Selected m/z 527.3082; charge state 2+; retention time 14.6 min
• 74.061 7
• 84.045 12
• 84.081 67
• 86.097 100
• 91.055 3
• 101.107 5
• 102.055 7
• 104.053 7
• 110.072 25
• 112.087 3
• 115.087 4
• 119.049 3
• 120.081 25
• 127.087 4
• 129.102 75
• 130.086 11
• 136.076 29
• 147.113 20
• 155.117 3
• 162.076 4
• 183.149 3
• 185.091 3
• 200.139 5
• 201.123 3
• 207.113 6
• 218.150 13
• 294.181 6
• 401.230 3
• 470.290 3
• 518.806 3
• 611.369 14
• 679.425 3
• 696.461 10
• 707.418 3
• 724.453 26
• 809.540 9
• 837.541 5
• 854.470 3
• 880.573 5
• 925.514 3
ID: KAFSVNIFK, 0.99
Modified residues: none
Monoisotopic mass: 1052.6019 Da
Mass error: -0.0 ppm
Cleavages seen: 4 of 8
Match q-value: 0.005
Neutral mass: 1052.602 Da
Stretches of unproven order: F3-I7
Ion assignments: 84.081 [imm K-NH3] | 86.097 [imm L/I] | 101.107 [a1] | 120.081 [imm F] | 129.102 [y1-H2O] | 130.086 [y1-NH3] | 147.113 [y1] | 200.139 [b2] | 294.181 [y2] | 854.470 [y7] | 925.514 [y8]

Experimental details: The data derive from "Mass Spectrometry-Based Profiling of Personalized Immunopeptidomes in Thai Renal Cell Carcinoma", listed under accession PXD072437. The biological source of the sample is Homo sapiens. The sample: material: kidney tumour tissue; clinical group: renal cell carcinoma; extract: HLA class I immunopeptides (W6/32 immunoprecipitation); fraction: 6. There was no protease digestion in this experiment. The measurements were made on Q Exactive HF.